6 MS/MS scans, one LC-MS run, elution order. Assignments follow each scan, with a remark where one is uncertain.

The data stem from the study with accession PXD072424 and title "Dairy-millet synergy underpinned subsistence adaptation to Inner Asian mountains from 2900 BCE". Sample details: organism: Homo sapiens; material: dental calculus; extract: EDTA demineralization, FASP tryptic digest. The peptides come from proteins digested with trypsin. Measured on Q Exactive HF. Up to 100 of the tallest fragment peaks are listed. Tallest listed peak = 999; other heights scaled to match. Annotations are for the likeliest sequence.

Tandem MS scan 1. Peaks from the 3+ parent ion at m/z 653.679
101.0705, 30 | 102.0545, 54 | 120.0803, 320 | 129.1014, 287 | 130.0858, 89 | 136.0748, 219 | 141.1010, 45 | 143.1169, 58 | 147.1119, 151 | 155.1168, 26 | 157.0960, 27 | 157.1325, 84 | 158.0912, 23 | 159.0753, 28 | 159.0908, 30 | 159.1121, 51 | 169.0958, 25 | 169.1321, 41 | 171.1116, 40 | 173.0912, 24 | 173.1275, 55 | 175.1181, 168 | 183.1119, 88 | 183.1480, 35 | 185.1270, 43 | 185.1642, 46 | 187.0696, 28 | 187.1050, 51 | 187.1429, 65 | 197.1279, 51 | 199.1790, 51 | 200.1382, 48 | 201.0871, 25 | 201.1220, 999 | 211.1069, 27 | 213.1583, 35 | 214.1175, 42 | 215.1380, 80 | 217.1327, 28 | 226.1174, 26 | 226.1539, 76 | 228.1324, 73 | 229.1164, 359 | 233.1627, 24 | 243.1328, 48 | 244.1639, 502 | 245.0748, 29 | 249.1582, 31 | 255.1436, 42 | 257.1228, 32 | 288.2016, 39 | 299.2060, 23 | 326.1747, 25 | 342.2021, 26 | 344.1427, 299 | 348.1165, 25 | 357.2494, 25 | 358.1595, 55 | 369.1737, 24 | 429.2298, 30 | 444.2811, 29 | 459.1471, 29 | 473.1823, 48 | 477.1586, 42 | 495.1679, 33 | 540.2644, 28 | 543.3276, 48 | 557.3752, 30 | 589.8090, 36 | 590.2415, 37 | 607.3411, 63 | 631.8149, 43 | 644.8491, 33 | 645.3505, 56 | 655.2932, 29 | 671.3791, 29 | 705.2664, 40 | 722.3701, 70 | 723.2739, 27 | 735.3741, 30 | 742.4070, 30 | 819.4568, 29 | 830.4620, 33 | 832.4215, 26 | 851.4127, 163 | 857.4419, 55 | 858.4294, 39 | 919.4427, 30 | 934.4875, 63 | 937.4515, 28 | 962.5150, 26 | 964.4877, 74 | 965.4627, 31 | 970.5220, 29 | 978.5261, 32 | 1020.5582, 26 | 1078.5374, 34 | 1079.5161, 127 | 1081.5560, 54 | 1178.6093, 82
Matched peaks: 175.1181 y1 +R | 288.2016 y2 +L | 543.3276 y5 +SAP | 671.3791 y6 +Q | 742.4070 y7 +A | 857.4419 y8 +D | 429.2298 y8²⁺ | 970.5220 y9 +L | 185.1270 b2 +LA | 158.0912 y1-NH3 | 157.1325 a2 | 101.0705 imm. Q
Leading candidate: LAM[+15.9949]AASDISLLDAQSAPLR (60%); or something else (40%)

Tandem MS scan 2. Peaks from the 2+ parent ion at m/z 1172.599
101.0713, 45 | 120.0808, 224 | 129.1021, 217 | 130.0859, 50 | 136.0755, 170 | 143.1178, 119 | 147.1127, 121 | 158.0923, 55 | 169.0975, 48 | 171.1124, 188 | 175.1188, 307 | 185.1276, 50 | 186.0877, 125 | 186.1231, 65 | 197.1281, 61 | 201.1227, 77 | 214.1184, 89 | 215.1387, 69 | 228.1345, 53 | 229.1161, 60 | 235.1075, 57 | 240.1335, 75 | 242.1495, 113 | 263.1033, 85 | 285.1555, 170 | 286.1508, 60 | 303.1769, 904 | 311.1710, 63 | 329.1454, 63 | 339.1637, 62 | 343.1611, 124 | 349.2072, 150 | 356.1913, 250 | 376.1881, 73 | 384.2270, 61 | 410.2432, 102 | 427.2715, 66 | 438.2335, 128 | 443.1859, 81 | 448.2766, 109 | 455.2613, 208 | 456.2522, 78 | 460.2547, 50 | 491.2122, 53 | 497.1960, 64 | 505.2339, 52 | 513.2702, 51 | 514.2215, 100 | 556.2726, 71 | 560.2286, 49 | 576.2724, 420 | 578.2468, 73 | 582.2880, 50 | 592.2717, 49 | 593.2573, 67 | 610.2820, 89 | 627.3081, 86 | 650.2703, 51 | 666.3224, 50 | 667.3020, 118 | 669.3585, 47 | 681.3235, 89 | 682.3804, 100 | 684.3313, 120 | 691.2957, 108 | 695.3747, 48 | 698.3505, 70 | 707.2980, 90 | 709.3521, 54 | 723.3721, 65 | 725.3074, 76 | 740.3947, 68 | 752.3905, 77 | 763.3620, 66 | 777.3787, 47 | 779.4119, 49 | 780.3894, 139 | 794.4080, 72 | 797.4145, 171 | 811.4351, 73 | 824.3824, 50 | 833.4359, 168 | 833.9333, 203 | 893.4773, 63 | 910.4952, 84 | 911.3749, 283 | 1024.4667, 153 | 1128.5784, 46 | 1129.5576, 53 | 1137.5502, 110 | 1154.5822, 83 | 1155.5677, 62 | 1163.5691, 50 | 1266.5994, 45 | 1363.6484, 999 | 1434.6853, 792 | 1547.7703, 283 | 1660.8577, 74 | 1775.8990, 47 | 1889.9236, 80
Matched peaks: none made
Leading candidate: none found

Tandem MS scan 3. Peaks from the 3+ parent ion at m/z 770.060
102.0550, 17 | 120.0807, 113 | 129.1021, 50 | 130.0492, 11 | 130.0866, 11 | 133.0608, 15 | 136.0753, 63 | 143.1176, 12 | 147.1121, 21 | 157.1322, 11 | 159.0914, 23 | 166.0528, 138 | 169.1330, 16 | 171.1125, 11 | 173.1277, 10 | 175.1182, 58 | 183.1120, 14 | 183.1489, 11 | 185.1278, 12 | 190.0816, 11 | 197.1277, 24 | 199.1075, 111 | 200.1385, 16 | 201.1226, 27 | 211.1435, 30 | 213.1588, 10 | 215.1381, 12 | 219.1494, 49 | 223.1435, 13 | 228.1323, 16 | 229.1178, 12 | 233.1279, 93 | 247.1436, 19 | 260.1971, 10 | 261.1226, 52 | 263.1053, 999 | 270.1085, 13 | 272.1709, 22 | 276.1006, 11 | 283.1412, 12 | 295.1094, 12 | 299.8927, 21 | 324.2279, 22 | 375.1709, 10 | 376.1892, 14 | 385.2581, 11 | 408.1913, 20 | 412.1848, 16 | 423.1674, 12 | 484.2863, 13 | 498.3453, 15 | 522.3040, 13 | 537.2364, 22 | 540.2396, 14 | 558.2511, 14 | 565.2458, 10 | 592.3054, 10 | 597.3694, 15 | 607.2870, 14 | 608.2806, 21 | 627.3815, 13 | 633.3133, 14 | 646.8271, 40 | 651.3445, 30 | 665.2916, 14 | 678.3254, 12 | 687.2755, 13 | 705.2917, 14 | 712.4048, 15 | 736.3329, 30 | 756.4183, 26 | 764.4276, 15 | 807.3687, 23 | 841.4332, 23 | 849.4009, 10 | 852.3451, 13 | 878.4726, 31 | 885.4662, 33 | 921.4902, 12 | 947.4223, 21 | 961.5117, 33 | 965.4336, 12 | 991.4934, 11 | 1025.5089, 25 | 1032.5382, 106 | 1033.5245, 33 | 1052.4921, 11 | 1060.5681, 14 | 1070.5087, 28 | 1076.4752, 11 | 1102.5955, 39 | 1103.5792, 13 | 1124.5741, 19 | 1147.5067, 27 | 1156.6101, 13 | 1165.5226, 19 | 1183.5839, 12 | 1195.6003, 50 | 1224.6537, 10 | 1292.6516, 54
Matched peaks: 175.1182 y1 +R | 522.3040 y4 +FSI | 651.3445 y5 +E | 764.4276 y6 +L | 878.4726 y7 +N | 1025.5089 y8 +M[+15.9949] | 1124.5741 y9 +V | 484.2863 b4 | 597.3694 b5 +L | 712.4048 b6 +D | 841.4332 b7 +E | 1070.5087 b9 +NN[+0.9840] | 1183.5839 b10 +L | 592.3054 b10²⁺ | 961.5117 y8-CH4SO | 120.0807 b2-NH3²⁺ | 1052.4921 b9-H2O | 633.3133 b11-NH3²⁺ | 102.0550 imm. E
Leading candidate: RVEVLDENN[+0.9840]LVM[+15.9949]NLEFSIR via the M+1 peak (50%); or RVEVLDEN[+0.9840]NLVM[+15.9949]NLEFSIR via the M+1 peak (40%)

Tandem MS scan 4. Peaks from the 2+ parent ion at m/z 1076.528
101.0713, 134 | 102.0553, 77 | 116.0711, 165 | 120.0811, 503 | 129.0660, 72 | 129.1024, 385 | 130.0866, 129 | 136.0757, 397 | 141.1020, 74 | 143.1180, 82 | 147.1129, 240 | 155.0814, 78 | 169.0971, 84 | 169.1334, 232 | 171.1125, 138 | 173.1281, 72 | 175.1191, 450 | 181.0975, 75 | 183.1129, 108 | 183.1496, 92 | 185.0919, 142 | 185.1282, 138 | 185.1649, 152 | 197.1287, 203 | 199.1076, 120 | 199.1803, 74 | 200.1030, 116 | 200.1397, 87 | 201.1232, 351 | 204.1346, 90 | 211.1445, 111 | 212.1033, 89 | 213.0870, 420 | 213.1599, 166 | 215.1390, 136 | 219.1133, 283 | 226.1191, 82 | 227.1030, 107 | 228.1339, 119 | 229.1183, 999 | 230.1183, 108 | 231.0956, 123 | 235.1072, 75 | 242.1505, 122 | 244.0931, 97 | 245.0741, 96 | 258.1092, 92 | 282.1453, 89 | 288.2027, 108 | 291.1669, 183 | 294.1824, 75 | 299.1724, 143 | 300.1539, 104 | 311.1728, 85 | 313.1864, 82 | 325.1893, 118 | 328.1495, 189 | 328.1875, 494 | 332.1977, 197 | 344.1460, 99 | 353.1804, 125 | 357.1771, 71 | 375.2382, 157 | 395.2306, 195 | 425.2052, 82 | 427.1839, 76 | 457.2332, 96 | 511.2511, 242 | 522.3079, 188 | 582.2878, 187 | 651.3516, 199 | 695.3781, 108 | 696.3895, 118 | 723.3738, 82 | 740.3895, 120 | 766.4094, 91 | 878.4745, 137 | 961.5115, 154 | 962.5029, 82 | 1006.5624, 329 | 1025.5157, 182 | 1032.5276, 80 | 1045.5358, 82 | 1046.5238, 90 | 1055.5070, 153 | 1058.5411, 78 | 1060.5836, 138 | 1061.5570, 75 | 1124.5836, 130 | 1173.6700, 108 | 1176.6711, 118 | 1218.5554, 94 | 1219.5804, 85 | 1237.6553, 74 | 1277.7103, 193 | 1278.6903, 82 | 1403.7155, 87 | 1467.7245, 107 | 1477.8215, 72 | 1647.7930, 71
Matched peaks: 175.1191 y1 +R | 288.2027 y2 +I | 375.2382 y3 +S | 522.3079 y4 +F | 651.3516 y5 +E | 878.4745 y7 +NL | 1025.5157 y8 +M[+15.9949] | 1124.5836 y9 +V | 1237.6553 y10 +L | 1467.7245 y12 +N[+0.9840]N[+0.9840] | 229.1183 b2 +VE | 328.1875 b3 +V | 961.5115 y8-CH4SO | 1060.5836 y9-CH4SO | 1173.6700 y10-CH4SO | 1403.7155 y12-CH4SO | 1647.7930 y14-CH4SO | 201.1232 a2 | 344.1460 internal N[+0.9840]N[+0.9840]L | 357.1771 internal NLE | 457.2332 internal EVLD | 102.0553 imm. E | 120.0811 imm. F
Leading candidate: VEVLDEN[+0.9840]N[+0.9840]LVM[+15.9949]NLEFSIR (98%)

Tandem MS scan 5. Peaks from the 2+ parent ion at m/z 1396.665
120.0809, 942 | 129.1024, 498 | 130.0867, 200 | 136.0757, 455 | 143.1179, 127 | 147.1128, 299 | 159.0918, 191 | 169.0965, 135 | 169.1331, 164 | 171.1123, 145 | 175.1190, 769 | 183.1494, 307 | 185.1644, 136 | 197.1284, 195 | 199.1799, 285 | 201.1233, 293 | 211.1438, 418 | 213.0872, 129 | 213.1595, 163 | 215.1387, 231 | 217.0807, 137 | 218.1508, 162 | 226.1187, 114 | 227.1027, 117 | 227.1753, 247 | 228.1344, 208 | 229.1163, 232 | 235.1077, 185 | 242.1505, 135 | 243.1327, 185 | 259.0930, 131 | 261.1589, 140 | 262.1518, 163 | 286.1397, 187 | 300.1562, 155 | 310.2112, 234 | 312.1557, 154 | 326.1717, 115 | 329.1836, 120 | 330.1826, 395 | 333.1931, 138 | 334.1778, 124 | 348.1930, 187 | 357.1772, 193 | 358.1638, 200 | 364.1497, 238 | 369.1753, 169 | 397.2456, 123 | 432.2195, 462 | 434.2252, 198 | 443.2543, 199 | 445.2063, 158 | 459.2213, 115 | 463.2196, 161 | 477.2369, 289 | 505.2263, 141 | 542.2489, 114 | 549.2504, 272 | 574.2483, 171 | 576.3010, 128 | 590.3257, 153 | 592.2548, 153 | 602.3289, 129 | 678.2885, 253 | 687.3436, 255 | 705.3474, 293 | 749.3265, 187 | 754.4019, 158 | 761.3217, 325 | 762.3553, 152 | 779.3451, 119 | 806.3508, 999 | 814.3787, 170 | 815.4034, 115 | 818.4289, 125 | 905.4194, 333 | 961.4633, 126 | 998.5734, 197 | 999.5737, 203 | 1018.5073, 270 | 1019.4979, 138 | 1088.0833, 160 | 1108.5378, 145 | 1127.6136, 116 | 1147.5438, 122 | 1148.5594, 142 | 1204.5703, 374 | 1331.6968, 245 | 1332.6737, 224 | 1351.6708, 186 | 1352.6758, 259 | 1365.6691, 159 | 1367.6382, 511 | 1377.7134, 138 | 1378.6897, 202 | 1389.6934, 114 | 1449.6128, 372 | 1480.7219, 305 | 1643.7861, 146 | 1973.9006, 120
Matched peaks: 147.1128 y1 +K | 549.2504 y5 | 678.2885 y6 +E | 749.3265 y7 +A | 806.3508 y8 +G | 905.4194 y9 +V | 1018.5073 y10 +L | 1147.5438 y11 +E | 1204.5703 y12 +G | 1367.6382 y13 +Y | 1480.7219 y14 +I | 1643.7861 y15 +Y | 1973.9006 y19 | 201.1233 b2 +LS | 348.1930 b3 +F | 576.3010 b5 +VE | 705.3474 b6 +E | 818.4289 b7 +L | 1148.5594 b11 | 129.1024 y1-H2O | 130.0867 y1-NH3 | 330.1826 b3-H2O | 687.3436 b6-H2O | 228.1344 internal VGA | 300.1562 internal ELG | 334.1778 internal SFV | 357.1772 internal VGAE | 358.1638 internal VEE | 463.2196 internal SFVE | 505.2263 internal FVEE | 120.0809 imm. F | 136.0757 imm. Y
Leading candidate: LSFVEELGSDAYIYGELVGAESADEK via the M+1 peak (95%)

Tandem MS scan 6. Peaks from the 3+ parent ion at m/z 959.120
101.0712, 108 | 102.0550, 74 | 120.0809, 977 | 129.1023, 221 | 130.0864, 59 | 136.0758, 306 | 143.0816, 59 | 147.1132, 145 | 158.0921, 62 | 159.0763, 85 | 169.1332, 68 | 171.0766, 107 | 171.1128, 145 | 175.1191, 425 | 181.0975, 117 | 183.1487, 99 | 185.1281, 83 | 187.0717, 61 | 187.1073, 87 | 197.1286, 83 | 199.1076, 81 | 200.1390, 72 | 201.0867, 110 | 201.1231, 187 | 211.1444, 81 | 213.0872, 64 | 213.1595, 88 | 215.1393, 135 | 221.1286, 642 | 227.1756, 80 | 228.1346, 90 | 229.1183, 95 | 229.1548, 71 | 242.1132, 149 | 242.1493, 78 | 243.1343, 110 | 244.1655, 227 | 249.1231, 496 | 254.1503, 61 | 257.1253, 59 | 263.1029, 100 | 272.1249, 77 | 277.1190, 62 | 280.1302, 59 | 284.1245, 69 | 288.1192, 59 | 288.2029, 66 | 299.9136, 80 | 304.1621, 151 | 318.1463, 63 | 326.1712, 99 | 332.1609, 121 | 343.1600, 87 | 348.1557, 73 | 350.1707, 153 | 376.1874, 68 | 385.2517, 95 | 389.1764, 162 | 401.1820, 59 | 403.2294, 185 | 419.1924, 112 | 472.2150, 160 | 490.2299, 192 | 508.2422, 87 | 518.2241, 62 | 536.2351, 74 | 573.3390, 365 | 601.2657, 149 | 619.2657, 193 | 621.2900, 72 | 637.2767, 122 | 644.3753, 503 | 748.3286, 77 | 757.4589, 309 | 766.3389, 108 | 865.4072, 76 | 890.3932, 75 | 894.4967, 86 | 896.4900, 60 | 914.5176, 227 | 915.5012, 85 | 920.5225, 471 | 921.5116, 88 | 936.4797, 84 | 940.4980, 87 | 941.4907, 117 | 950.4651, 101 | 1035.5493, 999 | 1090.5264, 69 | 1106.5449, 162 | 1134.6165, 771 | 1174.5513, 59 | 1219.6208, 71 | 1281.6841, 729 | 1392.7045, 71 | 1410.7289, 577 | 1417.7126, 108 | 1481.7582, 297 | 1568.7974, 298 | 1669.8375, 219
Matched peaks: 147.1132 y1 +K | 244.1655 y2 +P | 621.2900 y5 +FDD | 1106.5449 y10 | 1219.6208 y11 +L | 1417.7126 y13 +PT | 143.0816 b2 +AA | 272.1249 b3 +E | 890.3932 b9 | 129.1023 y1-H2O | 130.0864 y1-NH3 | 102.0550 imm. E | 120.0809 imm. F
Leading candidate: AAEGTAM[+15.9949]ELFDSAFPTLGSIDIFDDPK via the M+1 peak (65%); or something else (35%)